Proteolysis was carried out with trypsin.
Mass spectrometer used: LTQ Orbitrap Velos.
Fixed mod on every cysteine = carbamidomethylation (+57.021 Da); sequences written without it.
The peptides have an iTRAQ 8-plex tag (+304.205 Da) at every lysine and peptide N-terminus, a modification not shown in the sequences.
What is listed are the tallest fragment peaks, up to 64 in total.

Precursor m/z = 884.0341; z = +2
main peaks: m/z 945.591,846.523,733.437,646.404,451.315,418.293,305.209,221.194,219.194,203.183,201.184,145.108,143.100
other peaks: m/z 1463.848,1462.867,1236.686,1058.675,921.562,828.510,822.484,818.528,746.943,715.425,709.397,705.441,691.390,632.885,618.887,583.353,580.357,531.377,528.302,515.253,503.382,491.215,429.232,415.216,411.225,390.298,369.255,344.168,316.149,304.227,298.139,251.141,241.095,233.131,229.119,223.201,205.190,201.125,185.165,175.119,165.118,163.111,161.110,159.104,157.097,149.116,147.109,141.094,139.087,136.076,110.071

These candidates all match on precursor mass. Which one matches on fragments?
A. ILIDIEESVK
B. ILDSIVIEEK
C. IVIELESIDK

Option B: ILDSIVIEEK. Ion types: b and y; matched: 4 for A, 13 for B and 2 for C.

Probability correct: 99%
Explained peaks: int LD = 229.119, int LDS-18 = 298.139, cleaved tag = 305.209, int LDS = 316.149, a(1) = 390.298, int DSIV = 415.216, b(1) = 418.293, int LDSI = 429.232, y(1) = 451.315, a(2) = 503.382, b(2) = 531.377, y(2) = 580.357, b(3) = 646.404, y(3)-18 = 691.390, a(4) = 705.441, y(3) = 709.397, b(4)-18 = 715.425, b(4) = 733.437, a(5) = 818.528, y(4) = 822.484, b(5)-18 = 828.510, b(5) = 846.523, y(5) = 921.562, b(6) = 945.591, b(7) = 1058.675, y(8) = 1236.686